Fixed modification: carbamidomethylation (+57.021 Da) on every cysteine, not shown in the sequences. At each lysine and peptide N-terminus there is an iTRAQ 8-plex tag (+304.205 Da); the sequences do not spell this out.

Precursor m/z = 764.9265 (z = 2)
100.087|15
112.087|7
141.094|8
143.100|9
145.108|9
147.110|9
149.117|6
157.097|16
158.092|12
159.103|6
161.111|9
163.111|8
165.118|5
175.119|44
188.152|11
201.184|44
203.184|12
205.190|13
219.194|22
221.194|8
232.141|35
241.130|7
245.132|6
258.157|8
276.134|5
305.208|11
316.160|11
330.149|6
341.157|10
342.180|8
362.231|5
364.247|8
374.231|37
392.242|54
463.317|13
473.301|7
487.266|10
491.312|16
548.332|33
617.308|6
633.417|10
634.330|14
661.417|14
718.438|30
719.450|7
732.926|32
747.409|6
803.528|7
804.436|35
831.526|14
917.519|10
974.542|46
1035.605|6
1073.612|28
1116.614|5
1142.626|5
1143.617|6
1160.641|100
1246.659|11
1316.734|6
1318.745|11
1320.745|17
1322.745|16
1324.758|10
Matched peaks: y1 175.12, b1 392.24, b2 491.31, b3 548.33, b4 661.42, b5 718.44, b6 831.53, b8 1035.61, y1-NH3 158.09, y2-CH4SO 258.16, y6-CH4SO 634.33, y6-NH3++ 341.16, y7-CH4SO 747.41, y8-CH4SO 804.44, y9-CH4SO 917.52, y10-CH4SO 974.54, y11-CH4SO 1073.61, b2-H2O 473.30, a1 364.25, a2 463.32, a6 803.53, parent-CH4SO++ 732.93, int FGA 276.13, imm. R-NH3 112.09
Match: SVGIGIFGATM(+15.99)R
Conf.: 0.99
Lower-ranked matches: none found
Formula: C60[13C]7H113N18[15N]O19S
Theoretical neutral mass: 1527.8386 Da
Mass error: -0.1 ppm
Share of listed intensity explained: 45%
Bonds covered: 8 of 11
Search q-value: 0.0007
Protein: Uncharacterized protein (PTTT1_LOCUS52954, A0A8J9TG67)
Residues: 38-49
Precursor neutral mass: 1527.838 Da
Residues whose order the peaks leave open: F7-G8, A9-M11

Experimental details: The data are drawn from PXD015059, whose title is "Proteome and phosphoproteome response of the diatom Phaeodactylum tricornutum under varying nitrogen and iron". Organism: Phaeodactylum tricornutum. The sample: material: cells. Digestion of the proteins employed trypsin. Instrument for these spectra: LTQ Orbitrap Velos.